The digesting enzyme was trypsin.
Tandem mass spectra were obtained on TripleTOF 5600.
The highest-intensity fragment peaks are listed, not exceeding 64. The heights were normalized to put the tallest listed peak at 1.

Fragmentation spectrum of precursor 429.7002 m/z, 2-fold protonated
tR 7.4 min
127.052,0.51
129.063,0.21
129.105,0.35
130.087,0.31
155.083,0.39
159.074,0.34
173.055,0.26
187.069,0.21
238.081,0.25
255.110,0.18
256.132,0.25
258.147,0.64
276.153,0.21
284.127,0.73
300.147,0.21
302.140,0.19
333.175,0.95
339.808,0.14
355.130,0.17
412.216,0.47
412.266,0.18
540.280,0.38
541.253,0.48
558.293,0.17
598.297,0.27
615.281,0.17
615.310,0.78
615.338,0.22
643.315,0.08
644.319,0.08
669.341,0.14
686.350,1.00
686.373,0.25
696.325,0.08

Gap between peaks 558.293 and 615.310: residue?
Taking the difference yields 57.017, in agreement with glycine (G), residue mass 57.021.

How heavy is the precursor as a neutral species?
Mass (neutral) 857.386 Da, computed as (m/z − 1.00728) × 2.

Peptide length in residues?
Length: 9 residues.

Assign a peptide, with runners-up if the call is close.
GDAGQPGEK
Confidence: very strong

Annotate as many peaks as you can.
y1-NH3 at 130.087, int. PG at 155.083, b2 at 173.055, int. DA at 187.069, y2-H2O at 258.147, y2 at 276.153, y3 at 333.175, y4-H2O at 412.216, y5-H2O at 540.280, y5-NH3 at 541.253, y5 at 558.293, y6 at 615.310, y7 at 686.350